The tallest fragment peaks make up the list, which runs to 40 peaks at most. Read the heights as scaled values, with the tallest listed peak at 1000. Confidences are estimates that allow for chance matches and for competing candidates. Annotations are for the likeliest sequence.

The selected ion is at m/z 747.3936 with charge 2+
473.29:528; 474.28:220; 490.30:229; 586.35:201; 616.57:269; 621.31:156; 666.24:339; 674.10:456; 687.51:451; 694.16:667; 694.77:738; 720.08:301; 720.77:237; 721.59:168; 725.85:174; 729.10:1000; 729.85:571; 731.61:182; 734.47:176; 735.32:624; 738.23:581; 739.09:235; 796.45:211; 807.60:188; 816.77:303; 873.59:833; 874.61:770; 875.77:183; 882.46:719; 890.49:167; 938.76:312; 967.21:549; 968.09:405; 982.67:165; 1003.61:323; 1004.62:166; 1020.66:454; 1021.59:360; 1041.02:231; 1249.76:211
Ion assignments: {"473.29": "y5", "586.35": "y6 +L", "687.51": "y7 +T", "873.59": "y8 +W", "1020.66": "y9 +F", "1249.76": "y11 +TQ", "674.10": "y12 2+ +P", "474.28": "b4", "621.31": "b5 +F", "807.60": "b6 +W", "616.57": "y11-H2O 2+", "890.49": "b7-H2O", "1003.61": "b8-H2O or y9-NH3", "738.23": "precursor-H2O 2+"}
Sequences that fit: {"FPTQFWTLPGTAK": 0.99}
Mods: none; Molecular formula: C73H104N16O18; Mass error: +0.8 ppm; Intensity explained: 33%; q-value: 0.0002; Species: Chlamydomonas reinhardtii; Residues the ladder does not order: T3-Q4, P9-K13

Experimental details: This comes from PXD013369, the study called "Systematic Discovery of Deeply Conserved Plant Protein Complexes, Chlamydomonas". The sample under study is from Chlamydomonas reinhardtii. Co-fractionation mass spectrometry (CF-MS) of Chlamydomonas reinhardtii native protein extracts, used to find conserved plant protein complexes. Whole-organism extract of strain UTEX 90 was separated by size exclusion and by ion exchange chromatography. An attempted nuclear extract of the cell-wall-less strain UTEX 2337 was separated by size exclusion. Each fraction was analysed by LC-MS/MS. enzyme=trypsin. Expect fragment mass errors of up to 0.5 m/z.